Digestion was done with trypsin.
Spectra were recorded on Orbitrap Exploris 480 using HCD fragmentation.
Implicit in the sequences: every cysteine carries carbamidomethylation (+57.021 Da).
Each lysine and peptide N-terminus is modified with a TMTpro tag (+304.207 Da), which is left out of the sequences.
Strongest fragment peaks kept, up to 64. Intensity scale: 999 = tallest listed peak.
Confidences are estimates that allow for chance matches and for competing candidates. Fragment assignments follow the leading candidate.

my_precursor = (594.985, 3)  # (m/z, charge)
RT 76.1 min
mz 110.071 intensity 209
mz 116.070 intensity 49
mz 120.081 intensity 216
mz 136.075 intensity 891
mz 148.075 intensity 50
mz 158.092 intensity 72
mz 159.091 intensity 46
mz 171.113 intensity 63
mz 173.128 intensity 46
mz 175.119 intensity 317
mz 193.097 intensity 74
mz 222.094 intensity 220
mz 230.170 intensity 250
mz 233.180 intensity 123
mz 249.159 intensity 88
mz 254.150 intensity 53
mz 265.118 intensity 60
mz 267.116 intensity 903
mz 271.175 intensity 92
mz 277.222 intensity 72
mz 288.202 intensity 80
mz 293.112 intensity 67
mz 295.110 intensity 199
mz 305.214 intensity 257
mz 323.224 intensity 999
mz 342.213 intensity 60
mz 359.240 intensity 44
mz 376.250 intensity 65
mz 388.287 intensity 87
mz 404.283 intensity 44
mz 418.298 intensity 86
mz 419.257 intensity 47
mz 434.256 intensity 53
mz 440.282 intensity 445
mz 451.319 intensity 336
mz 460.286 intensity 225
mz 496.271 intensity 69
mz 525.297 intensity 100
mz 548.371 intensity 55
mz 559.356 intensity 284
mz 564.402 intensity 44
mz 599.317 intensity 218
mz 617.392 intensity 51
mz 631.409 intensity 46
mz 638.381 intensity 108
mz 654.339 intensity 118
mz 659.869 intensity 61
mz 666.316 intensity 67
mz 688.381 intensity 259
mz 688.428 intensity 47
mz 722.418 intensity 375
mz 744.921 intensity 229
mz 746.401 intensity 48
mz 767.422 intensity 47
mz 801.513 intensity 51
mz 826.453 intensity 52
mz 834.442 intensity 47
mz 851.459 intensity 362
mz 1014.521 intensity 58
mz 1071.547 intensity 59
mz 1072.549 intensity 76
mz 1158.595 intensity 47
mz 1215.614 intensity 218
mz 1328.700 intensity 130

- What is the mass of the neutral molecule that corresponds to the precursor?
  Neutral mass: 1781.933 Da; formula: (m/z − 1.00728) × 3.

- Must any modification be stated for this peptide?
  No, none.

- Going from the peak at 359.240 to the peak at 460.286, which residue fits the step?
  With a residue mass of 101.048, threonine (T) matches the gap of 101.046.

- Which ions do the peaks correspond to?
  y1 = 175.12, y2 = 288.20, y3 = 359.24, y4 = 460.29, y5 = 559.36, y6 = 722.42, y7 = 851.46, y8 = 1014.52, y9 = 1071.55, b2 = 599.32, y1-NH3 = 158.09, y2-NH3 = 271.18, y3-NH3 = 342.21, y7-NH3 = 834.44, imm Y = 136.08, cleaved tag = 305.21, y9 M+1 = 1072.55

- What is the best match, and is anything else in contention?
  {"MYLGYEYVTAIR": "99%"}

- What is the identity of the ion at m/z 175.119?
  m/z 175.119 is y1: the last residue (R), charge 1+.